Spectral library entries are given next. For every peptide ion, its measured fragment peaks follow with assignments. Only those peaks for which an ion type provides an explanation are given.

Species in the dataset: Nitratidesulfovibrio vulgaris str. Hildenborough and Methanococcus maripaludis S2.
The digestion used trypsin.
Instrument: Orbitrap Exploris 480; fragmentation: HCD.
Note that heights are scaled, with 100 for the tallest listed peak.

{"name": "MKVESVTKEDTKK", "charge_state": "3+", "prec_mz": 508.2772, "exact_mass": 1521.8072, "mz_array": [104.053, 129.102, 130.087, 147.113, 201.123, 229.118, 230.151, 260.145, 275.208, 298.140, 316.149, 359.211, 376.256, 425.239, 464.598, 502.274, 502.603, 518.289, 573.806, 582.811, 602.312, 620.326, 623.339, 632.344, 674.351, 687.875, 696.391, 748.418, 849.465, 948.538, 1035.576, 1164.612], "intensity_array": [23, 100, 10, 21, 7, 6, 6, 10, 5, 4, 4, 6, 11, 5, 11, 3, 5, 12, 8, 17, 4, 11, 13, 66, 3, 3, 30, 7, 12, 3, 10, 4], "label": ["imm M", "y1-H2O", "y1-NH3", "y1", "internal VT", "internal VE", "internal TK", "b2", "y2", "internal VES-H2O", "internal VES", "b3", "y3", "y7^2+", "y12^3+", "parent-H2O^3+", "parent-NH3^3+", "y9^2+", "y10-H2O^2+", "y10^2+", "y5-H2O", "y5", "y11-H2O^2+", "y11^2+", "b6", "y12-NH3^2+", "y12^2+", "y6", "y7", "y8", "y9", "y10"]}
Chance of being right: 0.99

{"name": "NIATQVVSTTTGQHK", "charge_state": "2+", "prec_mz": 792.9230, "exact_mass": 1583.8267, "mz_array": [101.071, 129.102, 147.113, 173.092, 200.140, 228.135, 230.114, 266.162, 283.140, 284.172, 299.172, 301.151, 329.182, 372.226, 382.209, 400.220, 469.252, 510.268, 511.255, 528.279, 570.300, 584.312, 584.805, 609.337, 610.323, 627.347, 643.840, 670.354, 671.349, 679.359, 709.391, 726.417, 772.396, 783.918, 841.419, 859.429, 940.483, 958.498, 1039.548, 1057.566, 1167.618, 1168.601, 1185.625, 1286.672, 1339.705, 1340.690, 1357.710], "intensity_array": [3, 4, 4, 4, 69, 60, 8, 3, 6, 12, 33, 8, 6, 3, 12, 25, 11, 12, 4, 11, 12, 3, 5, 7, 8, 21, 11, 8, 14, 16, 4, 6, 18, 13, 5, 77, 7, 100, 5, 56, 4, 13, 30, 41, 6, 5, 39], "label": ["imm Q", "y1-H2O", "y1", "internal AT", "a2", "b2", "internal TQ", "y2-H2O", "internal ATQ-H2O", "y2", "b3", "internal ATQ", "internal TQV", "a4", "b4-H2O", "b4", "y4", "b5-H2O", "b5-NH3", "b5", "y5", "y11-H2O^2+", "y11-NH3^2+", "b6-H2O", "b6-NH3", "b6", "y12^2+", "y13-H2O^2+", "y6", "y13^2+", "b7-NH3", "b7", "y7", "parent-H2O^2+", "y8-H2O", "y8", "y9-H2O", "y9", "y10-H2O", "y10", "y11-H2O", "y11-NH3", "y11", "y12", "y13-H2O", "y13-NH3", "y13"]}
Chance of being right: 0.99

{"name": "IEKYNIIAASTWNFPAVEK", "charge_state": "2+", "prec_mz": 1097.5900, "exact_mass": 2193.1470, "mz_array": [129.103, 136.076, 147.113, 169.097, 215.140, 243.135, 258.146, 268.167, 276.157, 278.115, 371.231, 375.227, 391.199, 397.210, 406.209, 446.265, 504.288, 506.301, 516.286, 519.297, 534.295, 543.316, 630.327, 631.311, 648.338, 690.388, 733.431, 744.400, 761.426, 804.431, 857.484, 874.510, 945.544, 976.522, 977.022, 990.511, 1016.586, 1091.558, 1178.589, 1249.627, 1320.665, 1433.751, 1546.832, 1660.879, 1661.871, 1823.947], "intensity_array": [62, 5, 5, 6, 7, 10, 15, 6, 12, 8, 13, 12, 13, 12, 5, 7, 6, 5, 14, 14, 33, 100, 5, 15, 27, 26, 14, 13, 55, 21, 6, 31, 18, 14, 18, 17, 16, 16, 42, 43, 76, 59, 13, 12, 15, 6], "label": ["y1-H2O", "imm Y", "y1", "internal PA", "a2", "b2", "y2-H2O", "internal PAV", "y2", "internal YN", "b3", "y3", "internal YNI", "internal PAVE", "internal KYN", "y4", "internal YNII", "a4", "b4-H2O", "internal KYNI", "b4", "y5", "b5-H2O", "b5-NH3", "b5", "y6", "a6", "b6-NH3", "b6", "y7", "b7-NH3", "b7", "b8", "y17^2+", "y17^2+ M+1", "y8", "b9", "y9", "y10", "y11", "y12", "y13", "y14", "y15", "y15 M+1", "y16"]}
Chance of being right: 0.99

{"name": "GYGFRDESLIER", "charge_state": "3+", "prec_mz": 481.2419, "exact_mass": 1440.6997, "mz_array": [120.081, 136.076, 175.119, 193.098, 221.093, 287.135, 304.162, 417.246, 475.237, 476.222, 500.760, 509.270, 530.332, 582.805, 602.311, 611.316, 617.364, 692.847, 746.409, 861.435, 912.385, 1000.504], "intensity_array": [2, 30, 8, 41, 4, 1, 4, 9, 2, 2, 1, 2, 3, 6, 4, 100, 4, 1, 3, 4, 2, 2], "label": ["imm F", "imm Y", "y1", "a2", "b2", "y2-NH3", "y2", "y3", "parent-H2O^3+", "internal GFRD", "y8-NH3^2+", "y8^2+", "y4", "y9^2+", "y10-H2O^2+", "y10^2+", "y5", "y11^2+", "y6", "y7", "b8", "y8-NH3"]}
Chance of being right: 0.99

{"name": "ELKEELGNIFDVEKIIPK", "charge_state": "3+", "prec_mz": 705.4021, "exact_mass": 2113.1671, "mz_array": [102.056, 120.081, 129.103, 147.113, 215.140, 226.155, 244.166, 357.251, 482.262, 500.272, 544.826, 611.307, 624.687, 629.314, 699.399, 724.393, 727.484, 781.409, 870.469, 872.484, 879.465, 895.465, 896.452, 913.470, 936.524, 941.577, 1026.555, 1088.644], "intensity_array": [10, 78, 95, 14, 26, 23, 100, 11, 10, 13, 16, 10, 14, 10, 44, 12, 18, 12, 12, 15, 12, 22, 21, 33, 15, 39, 11, 37], "label": ["a1", "imm F", "y1-H2O", "y1", "a2", "y2-H2O", "y2", "y3", "b4-H2O", "b4", "y9^2+", "b5-H2O", "y16^3+", "b5", "parent-H2O^3+", "b6-H2O", "y6", "b7-H2O", "b15-H2O^2+", "y15^2+", "b15^2+", "b8-H2O", "b8-NH3", "b8", "y16^2+", "y8", "b9", "y9"]}
Chance of being right: 0.99

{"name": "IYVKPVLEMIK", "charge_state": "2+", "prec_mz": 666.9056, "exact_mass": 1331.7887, "mz_array": [102.055, 104.053, 129.102, 130.087, 136.076, 147.113, 169.134, 197.129, 228.171, 235.145, 249.160, 260.197, 263.140, 277.155, 310.213, 374.174, 376.225, 391.239, 415.248, 439.257, 470.780, 479.295, 520.280, 528.829, 570.297, 610.361, 633.363, 683.382, 700.439, 732.434, 811.477, 813.525, 829.487, 939.564, 942.570, 957.583, 1056.651, 1073.609, 1186.685, 1219.716], "intensity_array": [2, 6, 62, 6, 20, 15, 1, 2, 16, 4, 35, 7, 2, 52, 2, 2, 6, 7, 4, 8, 2, 12, 5, 4, 15, 13, 7, 8, 1, 4, 8, 2, 100, 1, 11, 29, 28, 11, 2, 4], "label": ["imm E", "imm M", "y1-H2O", "y1-NH3", "imm Y", "y1", "internal PV-CO", "internal PV", "internal VK", "internal YV-CO", "a2", "y2", "internal YV", "b2", "internal PVL", "internal LEM", "b3", "y3", "y7^2+", "internal PVLE", "y8-NH3^2+", "y8^2+", "y4", "y9^2+", "internal PVLEM", "y10^2+", "y5", "internal PVLEMI", "b6", "y6", "y7-H2O", "b7", "y7", "y8-H2O", "b8", "y8", "y9", "b9", "b10", "y10"]}
Chance of being right: 0.99